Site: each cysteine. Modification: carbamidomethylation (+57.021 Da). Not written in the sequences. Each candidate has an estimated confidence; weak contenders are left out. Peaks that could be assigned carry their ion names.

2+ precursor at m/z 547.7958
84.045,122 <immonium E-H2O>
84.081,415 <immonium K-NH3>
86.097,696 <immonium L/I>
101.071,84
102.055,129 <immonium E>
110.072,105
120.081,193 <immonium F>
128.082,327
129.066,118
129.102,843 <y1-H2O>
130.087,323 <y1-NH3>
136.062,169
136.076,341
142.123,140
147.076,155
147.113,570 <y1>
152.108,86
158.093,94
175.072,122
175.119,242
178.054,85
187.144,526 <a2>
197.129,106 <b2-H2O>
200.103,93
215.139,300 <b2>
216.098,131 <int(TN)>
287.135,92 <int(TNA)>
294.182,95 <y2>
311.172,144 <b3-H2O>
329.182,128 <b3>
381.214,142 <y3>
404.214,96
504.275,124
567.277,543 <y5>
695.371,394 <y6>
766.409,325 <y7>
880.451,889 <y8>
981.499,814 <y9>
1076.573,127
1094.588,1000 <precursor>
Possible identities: {"LTNAKGESFK": "99%"}
Elemental formula: C48H79N13O16
Monoisotopic mass: 1093.5768 Da
Mass error: +0.2 ppm
Cleavages seen: 8 of 9
From protein: tRNA-aminoacylation cofactor ARC1 (ARC1, P46672)
Residues: 357-366
Species: Saccharomyces cerevisiae
Observed mass: 1093.577 Da
Order taken from the database: G6-E7

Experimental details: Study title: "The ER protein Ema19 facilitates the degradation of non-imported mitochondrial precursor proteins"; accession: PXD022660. Organisms in this study: Chlamydomonas reinhardtii and Saccharomyces cerevisiae. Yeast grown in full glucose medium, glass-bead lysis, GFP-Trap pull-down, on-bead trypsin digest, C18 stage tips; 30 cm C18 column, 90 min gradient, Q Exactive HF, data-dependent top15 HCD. The sample: material: cell lysate; medium: full medium with 2% glucose; extract: GFP-Trap co-immunoprecipitation, on-bead tryptic digest. Proteolytic enzyme: trypsin. Instrument | Q Exactive HF. These are deconvoluted peaks, so an ion of higher charge, the precursor included, can appear at its 1+ m/z.